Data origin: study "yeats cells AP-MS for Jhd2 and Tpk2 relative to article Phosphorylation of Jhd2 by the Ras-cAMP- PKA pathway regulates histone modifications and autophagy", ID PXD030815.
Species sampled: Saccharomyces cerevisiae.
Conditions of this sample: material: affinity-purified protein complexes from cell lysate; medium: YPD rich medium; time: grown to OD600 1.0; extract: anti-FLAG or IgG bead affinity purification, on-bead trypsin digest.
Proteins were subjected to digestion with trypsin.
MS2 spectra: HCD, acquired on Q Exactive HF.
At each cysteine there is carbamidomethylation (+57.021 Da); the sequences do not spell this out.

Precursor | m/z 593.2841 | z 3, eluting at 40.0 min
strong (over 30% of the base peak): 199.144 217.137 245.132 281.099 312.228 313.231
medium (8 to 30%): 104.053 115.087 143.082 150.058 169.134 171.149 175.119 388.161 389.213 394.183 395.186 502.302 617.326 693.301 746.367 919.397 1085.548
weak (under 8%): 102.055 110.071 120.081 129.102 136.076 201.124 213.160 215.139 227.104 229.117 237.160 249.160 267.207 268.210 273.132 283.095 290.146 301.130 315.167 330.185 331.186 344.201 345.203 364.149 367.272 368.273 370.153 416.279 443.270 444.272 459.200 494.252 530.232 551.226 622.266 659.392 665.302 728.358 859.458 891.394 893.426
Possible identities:
  AASYHYPEIEDLVDR | near certain, 99%
Modified residues: none; Chemical formula: C79H116N20O27; Precursor mass error: -0.8 ppm; Bond coverage: 10 of 14; Protein match: Large ribosomal subunit protein uL10 (RPP0, P05317); Protein positions: 252-266; Specificity: one end was not made by the enzyme
Annotated peaks: 617.326: y5, 175.119: y1, 746.367: y6, 502.302: y4, 115.087: a2, 693.301: b6, 389.213: y3, 1085.548: y9, 919.397: b8, 388.161: internal SYH, 143.082: b2, 110.071: immonium H, 136.076: immonium Y, 290.146: y2, 530.232: b5, 102.055: immonium E, 859.458: y7, 551.226: internal SYHY, 665.302: a6, 728.358: y6-H2O, 370.153: internal SYH-H2O, 459.200: internal ASYH, 891.394: a8